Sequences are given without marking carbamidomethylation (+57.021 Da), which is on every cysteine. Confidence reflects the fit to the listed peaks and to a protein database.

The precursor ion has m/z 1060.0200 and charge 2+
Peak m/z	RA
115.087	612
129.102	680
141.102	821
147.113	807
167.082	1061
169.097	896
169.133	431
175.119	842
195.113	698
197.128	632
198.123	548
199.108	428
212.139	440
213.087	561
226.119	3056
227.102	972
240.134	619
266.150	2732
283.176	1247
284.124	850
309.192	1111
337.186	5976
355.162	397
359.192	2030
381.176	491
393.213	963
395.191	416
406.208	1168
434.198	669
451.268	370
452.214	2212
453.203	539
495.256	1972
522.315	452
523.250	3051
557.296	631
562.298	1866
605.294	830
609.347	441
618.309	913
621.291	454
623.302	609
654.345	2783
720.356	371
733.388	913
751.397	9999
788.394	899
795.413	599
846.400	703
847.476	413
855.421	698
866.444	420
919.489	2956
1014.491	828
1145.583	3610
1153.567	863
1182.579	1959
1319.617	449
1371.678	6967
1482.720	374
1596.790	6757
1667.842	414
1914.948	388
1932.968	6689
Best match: DAPPAAPQPEPEPAPPPTPDK (secure)
Modifications: none
Molecular formula: C95H143N23O32
Theoretical neutral mass: 2118.0269 Da
Mass error: -0.7 ppm
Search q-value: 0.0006
Protein match: SFRICE_012399 (LOC118273402, A0A2H1WWZ0)
Protein's organism: Spodoptera frugiperda
Precursor neutral mass: 2118.025 Da
Peak labels: y(1)-H2O (129.102) | internal AP-CO (141.102) | y(1) (147.113) | internal AP (169.097) | internal PP (195.113) | internal PQ-CO (198.123) | internal PT (199.108) | internal PD (213.087) | internal PQ (226.119) | internal PE (227.102) | internal PAA (240.134) | internal APP (266.150) | b(3) (284.124) | internal APPA (337.186) | internal QPE (355.162) | y(3) (359.192) | b(4) (381.176) | internal PPPT (393.213) | internal PEPA (395.191) | b(5)-H2O (434.198) | b(5) (452.214) | internal PEPE (453.203) | a(6) (495.256) | b(6) (523.250) | y(5) (557.296) | internal PPAAPQ (562.298) | internal PPPTPD (605.294) | internal PEPEPA (621.291) | y(6) (654.345) | y(7)-H2O (733.388) | y(7) (751.397) | y(9) (919.489) | y(11) (1145.583) | y(13) (1371.678) | y(14)-NH3 (1482.720) | y(15) (1596.790) | y(19)-H2O (1914.948) | y(19) (1932.968)

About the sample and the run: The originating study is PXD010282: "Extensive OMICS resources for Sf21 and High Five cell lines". Species listed for the study: Spodoptera frugiperda and Trichoplusia ni. enzyme=trypsin. The peak lists were processed by MaxQuant, which moves fragments of known charge to their 1+ m/z.